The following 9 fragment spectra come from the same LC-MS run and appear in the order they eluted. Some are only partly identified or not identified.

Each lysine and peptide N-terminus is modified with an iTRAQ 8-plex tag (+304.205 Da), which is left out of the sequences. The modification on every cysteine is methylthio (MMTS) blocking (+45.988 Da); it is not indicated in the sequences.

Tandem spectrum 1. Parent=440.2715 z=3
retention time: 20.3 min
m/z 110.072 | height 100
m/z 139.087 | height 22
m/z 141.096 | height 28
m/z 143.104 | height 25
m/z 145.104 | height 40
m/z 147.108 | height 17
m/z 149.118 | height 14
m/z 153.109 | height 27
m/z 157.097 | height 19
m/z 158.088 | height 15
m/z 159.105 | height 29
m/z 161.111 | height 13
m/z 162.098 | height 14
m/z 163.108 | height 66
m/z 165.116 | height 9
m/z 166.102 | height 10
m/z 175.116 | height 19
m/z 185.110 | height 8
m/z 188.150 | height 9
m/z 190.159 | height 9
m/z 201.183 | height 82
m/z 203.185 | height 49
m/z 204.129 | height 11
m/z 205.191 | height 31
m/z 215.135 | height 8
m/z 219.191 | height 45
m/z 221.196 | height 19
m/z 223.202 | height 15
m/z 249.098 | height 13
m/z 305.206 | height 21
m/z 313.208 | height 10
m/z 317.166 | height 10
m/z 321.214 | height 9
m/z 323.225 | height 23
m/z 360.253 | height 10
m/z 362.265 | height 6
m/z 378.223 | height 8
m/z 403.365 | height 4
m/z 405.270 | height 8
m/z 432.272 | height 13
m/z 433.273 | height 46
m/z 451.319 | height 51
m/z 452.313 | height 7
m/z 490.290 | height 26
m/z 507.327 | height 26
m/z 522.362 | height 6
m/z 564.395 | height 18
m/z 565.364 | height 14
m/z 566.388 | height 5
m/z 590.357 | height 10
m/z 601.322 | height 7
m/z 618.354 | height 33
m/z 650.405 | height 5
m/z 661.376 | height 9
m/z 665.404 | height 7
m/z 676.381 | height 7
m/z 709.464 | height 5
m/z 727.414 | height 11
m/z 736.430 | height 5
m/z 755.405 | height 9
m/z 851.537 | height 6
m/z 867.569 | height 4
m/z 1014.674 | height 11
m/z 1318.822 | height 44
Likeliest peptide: no reliable match

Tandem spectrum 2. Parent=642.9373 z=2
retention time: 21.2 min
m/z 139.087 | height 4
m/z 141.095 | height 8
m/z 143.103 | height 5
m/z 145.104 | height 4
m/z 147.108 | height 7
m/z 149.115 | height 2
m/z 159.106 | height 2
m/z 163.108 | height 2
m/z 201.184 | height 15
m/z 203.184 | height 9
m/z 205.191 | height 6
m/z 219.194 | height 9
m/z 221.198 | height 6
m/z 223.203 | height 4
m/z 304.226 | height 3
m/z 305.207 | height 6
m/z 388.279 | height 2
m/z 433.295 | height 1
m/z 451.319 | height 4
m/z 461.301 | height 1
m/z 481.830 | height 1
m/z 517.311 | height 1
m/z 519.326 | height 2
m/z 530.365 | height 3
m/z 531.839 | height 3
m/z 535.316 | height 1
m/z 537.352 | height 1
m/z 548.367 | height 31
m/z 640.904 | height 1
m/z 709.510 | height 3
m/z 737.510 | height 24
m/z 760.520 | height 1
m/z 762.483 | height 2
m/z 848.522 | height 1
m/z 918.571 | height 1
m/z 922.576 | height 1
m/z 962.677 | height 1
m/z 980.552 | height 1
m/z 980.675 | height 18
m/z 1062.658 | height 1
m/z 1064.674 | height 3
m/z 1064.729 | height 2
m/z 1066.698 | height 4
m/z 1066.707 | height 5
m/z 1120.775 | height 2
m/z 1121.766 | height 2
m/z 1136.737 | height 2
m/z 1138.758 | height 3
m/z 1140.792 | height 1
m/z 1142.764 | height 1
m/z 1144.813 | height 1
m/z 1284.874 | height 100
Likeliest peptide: unidentified

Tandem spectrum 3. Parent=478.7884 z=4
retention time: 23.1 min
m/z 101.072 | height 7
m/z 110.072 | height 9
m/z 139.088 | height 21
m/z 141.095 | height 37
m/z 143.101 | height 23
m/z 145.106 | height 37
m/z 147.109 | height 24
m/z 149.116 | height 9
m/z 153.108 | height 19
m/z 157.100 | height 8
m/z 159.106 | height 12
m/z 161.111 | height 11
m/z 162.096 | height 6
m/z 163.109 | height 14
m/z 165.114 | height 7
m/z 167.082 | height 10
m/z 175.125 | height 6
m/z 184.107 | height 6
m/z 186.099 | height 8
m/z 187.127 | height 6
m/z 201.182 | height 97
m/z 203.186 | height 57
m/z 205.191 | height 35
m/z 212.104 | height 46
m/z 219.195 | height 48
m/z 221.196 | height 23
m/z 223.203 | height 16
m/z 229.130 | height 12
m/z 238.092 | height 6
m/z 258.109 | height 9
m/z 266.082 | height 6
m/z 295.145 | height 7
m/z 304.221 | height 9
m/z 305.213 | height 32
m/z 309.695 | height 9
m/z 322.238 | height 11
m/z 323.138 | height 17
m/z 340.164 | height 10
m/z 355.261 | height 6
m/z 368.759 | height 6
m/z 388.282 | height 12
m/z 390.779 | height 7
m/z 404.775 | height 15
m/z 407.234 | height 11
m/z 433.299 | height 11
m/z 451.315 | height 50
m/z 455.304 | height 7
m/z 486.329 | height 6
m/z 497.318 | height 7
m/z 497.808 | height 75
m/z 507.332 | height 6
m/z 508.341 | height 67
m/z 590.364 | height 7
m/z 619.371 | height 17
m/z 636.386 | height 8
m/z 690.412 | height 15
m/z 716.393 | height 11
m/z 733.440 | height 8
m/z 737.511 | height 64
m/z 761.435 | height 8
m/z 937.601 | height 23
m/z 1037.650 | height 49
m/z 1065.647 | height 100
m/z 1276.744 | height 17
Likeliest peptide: KAERSHSGK - 35% / none of these - 65%
Peak assignments:
- 451.315: y_1 +K
- 508.341: y_2 +G
- 737.511: b_1 +K
- 404.775: b_2^2 +A
- 937.601: b_3 +E
- 110.072: imm H
- 305.213: intact tag

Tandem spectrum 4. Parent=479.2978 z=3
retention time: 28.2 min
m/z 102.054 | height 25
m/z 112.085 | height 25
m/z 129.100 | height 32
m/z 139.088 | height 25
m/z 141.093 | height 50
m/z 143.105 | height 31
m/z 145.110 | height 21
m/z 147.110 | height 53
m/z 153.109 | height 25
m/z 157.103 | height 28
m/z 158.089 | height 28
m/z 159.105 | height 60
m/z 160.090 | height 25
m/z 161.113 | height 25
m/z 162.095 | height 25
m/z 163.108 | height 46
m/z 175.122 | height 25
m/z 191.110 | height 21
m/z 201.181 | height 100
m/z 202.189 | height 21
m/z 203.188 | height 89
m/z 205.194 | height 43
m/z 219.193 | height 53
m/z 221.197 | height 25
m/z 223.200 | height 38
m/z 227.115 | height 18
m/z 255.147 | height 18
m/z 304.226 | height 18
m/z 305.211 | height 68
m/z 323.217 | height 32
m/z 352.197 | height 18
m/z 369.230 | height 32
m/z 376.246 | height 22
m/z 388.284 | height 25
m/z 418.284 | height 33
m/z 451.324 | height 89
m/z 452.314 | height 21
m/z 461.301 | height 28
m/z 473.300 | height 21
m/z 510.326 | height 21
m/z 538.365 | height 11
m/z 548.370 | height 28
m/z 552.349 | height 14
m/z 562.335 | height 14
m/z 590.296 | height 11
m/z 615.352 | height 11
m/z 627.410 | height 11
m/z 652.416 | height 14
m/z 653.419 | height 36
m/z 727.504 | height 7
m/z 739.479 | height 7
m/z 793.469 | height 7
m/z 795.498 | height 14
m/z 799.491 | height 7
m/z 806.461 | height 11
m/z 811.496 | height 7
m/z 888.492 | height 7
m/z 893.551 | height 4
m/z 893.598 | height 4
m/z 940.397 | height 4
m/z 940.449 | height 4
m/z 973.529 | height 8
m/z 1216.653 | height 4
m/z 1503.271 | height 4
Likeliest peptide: no reliable match

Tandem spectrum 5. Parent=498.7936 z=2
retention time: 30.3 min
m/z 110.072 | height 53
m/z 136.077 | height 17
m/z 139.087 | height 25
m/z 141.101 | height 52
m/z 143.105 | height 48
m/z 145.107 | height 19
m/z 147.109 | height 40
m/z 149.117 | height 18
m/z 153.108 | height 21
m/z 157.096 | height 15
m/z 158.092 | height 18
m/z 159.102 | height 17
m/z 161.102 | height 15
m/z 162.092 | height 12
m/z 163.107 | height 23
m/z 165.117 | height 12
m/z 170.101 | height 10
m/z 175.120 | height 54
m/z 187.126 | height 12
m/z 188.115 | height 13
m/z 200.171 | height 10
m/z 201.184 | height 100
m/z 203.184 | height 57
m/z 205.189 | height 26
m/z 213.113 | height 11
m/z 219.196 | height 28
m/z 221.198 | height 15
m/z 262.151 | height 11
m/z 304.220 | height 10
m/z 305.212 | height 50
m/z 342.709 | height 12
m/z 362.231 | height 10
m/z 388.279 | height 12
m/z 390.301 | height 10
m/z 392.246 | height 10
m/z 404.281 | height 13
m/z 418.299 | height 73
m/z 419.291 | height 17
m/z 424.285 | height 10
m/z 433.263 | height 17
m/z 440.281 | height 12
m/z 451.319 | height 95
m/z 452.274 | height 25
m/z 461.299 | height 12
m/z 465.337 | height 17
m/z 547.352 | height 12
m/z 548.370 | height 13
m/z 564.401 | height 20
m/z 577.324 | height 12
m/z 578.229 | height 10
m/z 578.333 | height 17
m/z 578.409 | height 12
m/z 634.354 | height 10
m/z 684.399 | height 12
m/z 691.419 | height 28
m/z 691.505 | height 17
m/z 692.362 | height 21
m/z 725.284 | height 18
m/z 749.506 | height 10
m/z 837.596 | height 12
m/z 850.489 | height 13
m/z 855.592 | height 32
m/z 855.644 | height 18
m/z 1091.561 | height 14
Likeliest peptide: unassigned

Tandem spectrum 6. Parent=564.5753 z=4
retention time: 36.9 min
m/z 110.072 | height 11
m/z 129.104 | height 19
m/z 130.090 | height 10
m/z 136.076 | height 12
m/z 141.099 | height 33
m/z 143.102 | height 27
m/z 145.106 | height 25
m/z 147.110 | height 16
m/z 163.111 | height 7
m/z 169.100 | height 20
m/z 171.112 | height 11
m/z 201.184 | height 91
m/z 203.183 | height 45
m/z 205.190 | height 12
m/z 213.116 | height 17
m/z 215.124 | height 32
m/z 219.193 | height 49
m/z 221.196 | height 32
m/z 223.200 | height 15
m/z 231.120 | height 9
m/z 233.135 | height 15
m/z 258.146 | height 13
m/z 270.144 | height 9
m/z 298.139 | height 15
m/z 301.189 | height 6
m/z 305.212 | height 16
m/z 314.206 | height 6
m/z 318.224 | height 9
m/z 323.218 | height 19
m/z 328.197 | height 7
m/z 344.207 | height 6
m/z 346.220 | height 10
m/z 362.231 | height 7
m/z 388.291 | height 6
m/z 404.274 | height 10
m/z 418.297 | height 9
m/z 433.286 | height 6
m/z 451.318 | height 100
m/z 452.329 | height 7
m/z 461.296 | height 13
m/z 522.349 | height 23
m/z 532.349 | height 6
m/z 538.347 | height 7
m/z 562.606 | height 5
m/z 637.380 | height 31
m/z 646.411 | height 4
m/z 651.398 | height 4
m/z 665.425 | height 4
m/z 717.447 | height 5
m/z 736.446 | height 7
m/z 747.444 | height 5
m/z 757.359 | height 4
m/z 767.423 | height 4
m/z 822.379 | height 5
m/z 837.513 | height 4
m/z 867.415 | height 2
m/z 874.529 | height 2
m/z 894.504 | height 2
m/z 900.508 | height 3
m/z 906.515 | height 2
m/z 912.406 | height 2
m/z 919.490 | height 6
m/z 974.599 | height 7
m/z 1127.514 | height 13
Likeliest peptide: LIDRENFVDIVDAK - 75% / none of these - 25%
Peak assignments:
- 451.318: y_1 +K
- 522.349: y_2 +A
- 637.380: y_3 +D
- 736.446: y_4 +V
- 919.490: y_13^2
- 418.297: b_1 +L
- 646.411: b_3 +ID
- 305.212: intact tag

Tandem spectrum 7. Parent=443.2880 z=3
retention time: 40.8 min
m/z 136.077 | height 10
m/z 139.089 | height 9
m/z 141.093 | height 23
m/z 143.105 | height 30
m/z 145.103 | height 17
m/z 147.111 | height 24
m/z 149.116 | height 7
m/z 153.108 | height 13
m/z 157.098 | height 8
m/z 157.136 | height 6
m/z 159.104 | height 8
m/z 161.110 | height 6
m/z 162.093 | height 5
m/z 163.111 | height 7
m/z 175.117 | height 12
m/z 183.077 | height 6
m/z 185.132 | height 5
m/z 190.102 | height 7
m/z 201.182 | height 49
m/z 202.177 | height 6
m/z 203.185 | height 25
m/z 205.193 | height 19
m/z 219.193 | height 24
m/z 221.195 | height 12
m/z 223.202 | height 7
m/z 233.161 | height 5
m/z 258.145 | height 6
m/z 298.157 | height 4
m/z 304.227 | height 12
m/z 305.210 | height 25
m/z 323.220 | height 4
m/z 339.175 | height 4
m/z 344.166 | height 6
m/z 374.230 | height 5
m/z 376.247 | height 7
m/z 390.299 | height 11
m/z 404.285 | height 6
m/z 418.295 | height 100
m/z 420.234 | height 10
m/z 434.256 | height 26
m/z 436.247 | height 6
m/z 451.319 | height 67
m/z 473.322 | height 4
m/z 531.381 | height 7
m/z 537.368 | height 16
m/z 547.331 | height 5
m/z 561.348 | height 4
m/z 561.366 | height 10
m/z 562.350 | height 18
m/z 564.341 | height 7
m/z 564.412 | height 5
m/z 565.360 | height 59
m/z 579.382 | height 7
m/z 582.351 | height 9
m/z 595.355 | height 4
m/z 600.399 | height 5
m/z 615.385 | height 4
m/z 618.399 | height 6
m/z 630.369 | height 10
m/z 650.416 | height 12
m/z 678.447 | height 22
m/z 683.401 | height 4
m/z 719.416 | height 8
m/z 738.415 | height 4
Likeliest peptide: none found

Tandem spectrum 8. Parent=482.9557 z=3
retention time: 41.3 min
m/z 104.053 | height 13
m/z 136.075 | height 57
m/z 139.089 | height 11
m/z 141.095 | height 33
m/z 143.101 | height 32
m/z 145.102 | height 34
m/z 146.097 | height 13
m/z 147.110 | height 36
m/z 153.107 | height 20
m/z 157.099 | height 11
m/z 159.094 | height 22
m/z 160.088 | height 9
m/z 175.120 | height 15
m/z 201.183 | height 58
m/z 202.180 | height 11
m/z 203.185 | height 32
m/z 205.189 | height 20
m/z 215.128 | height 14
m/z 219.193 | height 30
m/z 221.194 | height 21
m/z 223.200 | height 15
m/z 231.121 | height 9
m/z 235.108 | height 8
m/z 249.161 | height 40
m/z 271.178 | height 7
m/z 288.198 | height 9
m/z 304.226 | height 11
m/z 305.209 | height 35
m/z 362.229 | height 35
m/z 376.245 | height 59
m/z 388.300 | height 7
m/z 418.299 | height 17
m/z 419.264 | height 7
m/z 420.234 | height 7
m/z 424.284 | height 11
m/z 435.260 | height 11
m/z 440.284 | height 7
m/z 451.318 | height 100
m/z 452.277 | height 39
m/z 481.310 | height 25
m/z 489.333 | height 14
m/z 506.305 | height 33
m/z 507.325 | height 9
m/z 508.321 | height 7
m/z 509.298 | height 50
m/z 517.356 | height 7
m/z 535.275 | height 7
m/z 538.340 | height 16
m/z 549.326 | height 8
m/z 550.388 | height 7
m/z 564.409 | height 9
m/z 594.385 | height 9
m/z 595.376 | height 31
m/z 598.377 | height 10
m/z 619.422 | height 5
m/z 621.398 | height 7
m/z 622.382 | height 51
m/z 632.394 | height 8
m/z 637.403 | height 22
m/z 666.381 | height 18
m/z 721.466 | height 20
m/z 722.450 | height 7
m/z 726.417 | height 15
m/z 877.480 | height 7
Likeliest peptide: GFLVMGSK - 90%
Calculated mass: 1445.8526 Da
Share of listed intensity explained: 30%
Peak assignments:
- 451.318: y_1 +K
- 538.340: y_2 +S
- 595.376: y_3 +G
- 726.417: y_4 +M
- 362.229: b_1 +G
- 509.298: b_2 +F
- 622.382: b_3 +L
- 721.466: b_4 +V
- 481.310: a_2
- 594.385: a_3
- 104.053: imm M
- 305.209: intact tag

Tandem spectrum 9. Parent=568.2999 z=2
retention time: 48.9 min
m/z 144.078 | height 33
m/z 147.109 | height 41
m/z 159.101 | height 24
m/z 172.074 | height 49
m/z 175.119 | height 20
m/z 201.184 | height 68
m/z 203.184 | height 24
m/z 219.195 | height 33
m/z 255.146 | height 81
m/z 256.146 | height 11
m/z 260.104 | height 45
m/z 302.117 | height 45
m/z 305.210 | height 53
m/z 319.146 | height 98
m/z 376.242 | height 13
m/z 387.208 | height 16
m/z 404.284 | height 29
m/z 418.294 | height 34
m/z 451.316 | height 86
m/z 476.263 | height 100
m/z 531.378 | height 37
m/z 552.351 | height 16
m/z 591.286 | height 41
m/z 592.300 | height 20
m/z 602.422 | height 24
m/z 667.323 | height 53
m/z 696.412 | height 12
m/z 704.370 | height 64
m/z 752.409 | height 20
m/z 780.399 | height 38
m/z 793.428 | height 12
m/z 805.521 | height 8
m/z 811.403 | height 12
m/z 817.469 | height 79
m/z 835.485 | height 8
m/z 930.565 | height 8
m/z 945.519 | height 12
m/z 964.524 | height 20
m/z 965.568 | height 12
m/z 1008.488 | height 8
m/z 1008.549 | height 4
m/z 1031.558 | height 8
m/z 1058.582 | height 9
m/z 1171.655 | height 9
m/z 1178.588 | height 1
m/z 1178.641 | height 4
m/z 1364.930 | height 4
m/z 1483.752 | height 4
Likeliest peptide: no confident match

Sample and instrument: Sampled organism(s): Homo sapiens. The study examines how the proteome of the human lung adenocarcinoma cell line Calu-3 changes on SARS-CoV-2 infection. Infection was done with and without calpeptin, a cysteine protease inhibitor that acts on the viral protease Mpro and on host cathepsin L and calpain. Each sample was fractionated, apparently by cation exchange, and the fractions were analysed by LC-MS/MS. The sample: strain: Calu-3; material: cells. Proteins were proteolysed with trypsin. Instrument for these spectra: TripleTOF 5600.